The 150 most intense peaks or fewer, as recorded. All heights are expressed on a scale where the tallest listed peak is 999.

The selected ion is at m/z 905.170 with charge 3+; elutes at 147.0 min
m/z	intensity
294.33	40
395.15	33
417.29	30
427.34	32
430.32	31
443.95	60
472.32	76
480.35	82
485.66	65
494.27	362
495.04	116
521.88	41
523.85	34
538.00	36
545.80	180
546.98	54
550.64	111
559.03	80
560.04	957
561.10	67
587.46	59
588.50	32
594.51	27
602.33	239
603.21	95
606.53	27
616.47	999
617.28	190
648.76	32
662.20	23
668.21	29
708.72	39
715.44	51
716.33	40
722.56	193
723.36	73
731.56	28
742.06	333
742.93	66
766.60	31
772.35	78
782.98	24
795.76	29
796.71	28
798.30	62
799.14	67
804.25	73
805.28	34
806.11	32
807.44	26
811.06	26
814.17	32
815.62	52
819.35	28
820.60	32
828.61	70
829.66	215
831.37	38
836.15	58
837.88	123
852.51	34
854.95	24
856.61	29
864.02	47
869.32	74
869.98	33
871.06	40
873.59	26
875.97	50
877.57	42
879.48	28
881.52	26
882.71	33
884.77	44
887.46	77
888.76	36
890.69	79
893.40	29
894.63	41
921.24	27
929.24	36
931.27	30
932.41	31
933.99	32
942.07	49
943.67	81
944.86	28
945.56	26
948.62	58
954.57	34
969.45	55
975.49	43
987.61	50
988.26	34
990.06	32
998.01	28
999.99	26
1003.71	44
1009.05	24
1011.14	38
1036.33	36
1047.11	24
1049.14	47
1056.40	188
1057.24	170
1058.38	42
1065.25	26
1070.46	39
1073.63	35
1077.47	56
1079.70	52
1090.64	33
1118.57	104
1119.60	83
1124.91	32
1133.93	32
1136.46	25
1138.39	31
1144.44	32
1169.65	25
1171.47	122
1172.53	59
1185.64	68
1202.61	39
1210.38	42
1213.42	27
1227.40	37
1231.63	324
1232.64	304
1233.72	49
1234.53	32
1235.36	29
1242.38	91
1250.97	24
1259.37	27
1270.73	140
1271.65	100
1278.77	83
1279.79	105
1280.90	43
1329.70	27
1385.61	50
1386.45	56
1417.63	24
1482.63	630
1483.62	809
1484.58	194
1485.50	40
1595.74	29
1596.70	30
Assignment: [TMT6plex]-K[TMT6plex]PTTTMIPDVDC[Nethylmaleimide]LLWAIGR (prob. 99%)
Molecular formula: C117[13C]8H203N27[15N]2O33S2; Matched intensity: 43%; Backbone bonds with an ion: 9 of 18; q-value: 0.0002; Protein: Glutathione reductase, mitochondrial (Gsr, P47791); Observed mass: 2712.488 Da
Fragment matches: b5 2+ at 494.27; b6 2+ at 560.04; y5 at 602.33; y5 13C at 603.21; b7 2+ at 616.47; b9 2+ at 722.56; y12 2+ at 742.06; b11 2+ at 829.66; b12 2+ at 943.67; b5 at 987.61; y8 or b14 2+ at 1056.40; b6 at 1118.57; b6 13C at 1119.60; y9 at 1171.47; y9 13C at 1172.53; b7 at 1231.63; b7 13C at 1232.64; y11 at 1385.61; y12 at 1482.63; y13 at 1595.74; y13 13C at 1596.70

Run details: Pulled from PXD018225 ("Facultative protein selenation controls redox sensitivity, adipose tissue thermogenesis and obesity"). Sampled organism(s): Mus musculus. Protein digestion was performed with trypsin. The spectra come from LTQ Orbitrap Velos, and fragmentation was by CID. Fragment tolerance: 0.5 m/z.